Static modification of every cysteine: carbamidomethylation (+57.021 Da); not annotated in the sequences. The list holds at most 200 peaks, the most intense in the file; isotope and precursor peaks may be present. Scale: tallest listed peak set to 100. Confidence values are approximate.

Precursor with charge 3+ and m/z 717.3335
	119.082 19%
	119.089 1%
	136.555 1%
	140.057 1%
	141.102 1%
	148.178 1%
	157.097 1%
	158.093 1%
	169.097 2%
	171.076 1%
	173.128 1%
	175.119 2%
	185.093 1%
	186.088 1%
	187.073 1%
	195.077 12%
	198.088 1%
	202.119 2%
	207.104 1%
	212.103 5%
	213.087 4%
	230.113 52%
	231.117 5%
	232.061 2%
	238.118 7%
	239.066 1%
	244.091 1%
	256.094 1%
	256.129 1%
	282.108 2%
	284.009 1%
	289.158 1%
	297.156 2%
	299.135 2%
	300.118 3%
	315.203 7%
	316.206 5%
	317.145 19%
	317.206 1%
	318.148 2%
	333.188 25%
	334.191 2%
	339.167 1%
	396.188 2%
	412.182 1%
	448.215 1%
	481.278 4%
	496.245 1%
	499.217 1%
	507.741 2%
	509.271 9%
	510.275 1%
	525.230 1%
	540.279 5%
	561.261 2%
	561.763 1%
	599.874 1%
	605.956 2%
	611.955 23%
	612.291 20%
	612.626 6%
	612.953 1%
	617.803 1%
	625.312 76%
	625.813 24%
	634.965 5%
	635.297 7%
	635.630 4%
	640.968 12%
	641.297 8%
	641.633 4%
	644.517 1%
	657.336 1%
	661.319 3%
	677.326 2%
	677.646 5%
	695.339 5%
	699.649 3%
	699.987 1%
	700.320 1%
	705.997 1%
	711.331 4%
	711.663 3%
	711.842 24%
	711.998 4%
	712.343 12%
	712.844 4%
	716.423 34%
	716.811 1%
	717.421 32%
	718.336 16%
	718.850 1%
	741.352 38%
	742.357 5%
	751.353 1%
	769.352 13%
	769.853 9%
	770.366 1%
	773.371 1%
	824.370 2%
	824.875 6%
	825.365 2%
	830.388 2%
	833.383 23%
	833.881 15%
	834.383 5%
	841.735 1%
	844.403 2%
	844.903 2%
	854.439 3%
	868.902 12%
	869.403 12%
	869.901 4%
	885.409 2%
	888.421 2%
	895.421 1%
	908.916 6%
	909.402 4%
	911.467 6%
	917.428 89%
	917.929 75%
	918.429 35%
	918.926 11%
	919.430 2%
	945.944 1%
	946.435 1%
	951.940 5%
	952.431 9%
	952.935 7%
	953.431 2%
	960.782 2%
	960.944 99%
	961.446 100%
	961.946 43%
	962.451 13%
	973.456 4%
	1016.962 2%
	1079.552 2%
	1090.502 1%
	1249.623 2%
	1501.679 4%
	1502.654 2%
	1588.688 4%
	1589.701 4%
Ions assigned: 175.119 is y(1), 333.188 is y(3), 448.215 is y(4), 561.261 is y(10) 2+, 617.803 is y(11) 2+, 661.319 is y(12) 2+, 711.842 is y(13) 2+, 769.352 is y(14) 2+, 833.383 is y(15) 2+, 868.902 is y(16) 2+, 917.428 is y(17) 2+, 611.955 is y(17) 3+, 960.944 is y(18) 2+, 640.968 is y(18) 3+, 230.113 is b(2), 317.145 is b(3), 909.402 is b(17) 2+, 158.093 is y(1)-NH3, 824.370 is y(15)-H2O 2+, 824.875 is y(15)-NH3 2+, 908.916 is y(17)-NH3 2+, 951.940 is y(18)-H2O 2+, 952.431 is y(18)-NH3 2+, 212.103 is b(2)-H2O, 213.087 is b(2)-NH3, 299.135 is b(3)-H2O, 300.118 is b(3)-NH3, 396.188 is b(4)-H2O, 202.119 is a(2), 711.331 is precursor-H2O 3+, 141.102 is int(PA-CO), 157.097 is int(SP-CO), 169.097 is int(PA), 185.093 is int(SP), 186.088 is int(NA), 187.073 is int(AD), 238.118 is int(SPA-H2O), 244.091 is int(QD), 256.129 is int(SPA), 297.156 is int(PAQ), 412.182 is int(PAQD), 231.117 is b(2) iso1, 318.148 is b(3) iso1, 334.191 is y(3) iso1, 561.763 is y(10) 2+ iso1, 612.291 is y(17) 3+ iso1, 612.626 is y(17) 3+ iso2, 641.297 is y(18) 3+ iso1, 641.633 is y(18) 3+ iso2, 711.663 is precursor-H2O 3+ iso1, 711.998 is precursor-H2O 3+ iso2, 712.343 is y(13) 2+ iso1, 712.844 is y(13) 2+ iso2, 769.853 is y(14) 2+ iso1, 833.881 is y(15) 2+ iso1, 834.383 is y(15) 2+ iso2, 869.403 is y(16) 2+ iso1, 869.901 is y(16) 2+ iso2, 917.929 is y(17) 2+ iso1, 918.429 is y(17) 2+ iso2, 918.926 is y(17) 2+ iso3, 952.935 is y(18)-NH3 2+ iso1, 953.431 is y(18)-NH3 2+ iso2, 961.446 is y(18) 2+ iso1, 961.946 is y(18) 2+ iso2, 962.451 is y(18) 2+ iso3
Peptide candidates:
1. TQSPAQDTSIMSRNNADTGR: 99%
Modified residues: none | Elemental formula: C83H140N30O35S | Precursor error: -1.5 ppm | Backbone bonds with an ion: 12 of 19 | Neutral mass: 2148.979 Da

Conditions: The material is from Homo sapiens. Digestion was done with trypsin. The technique used to fragment the peptides was HCD.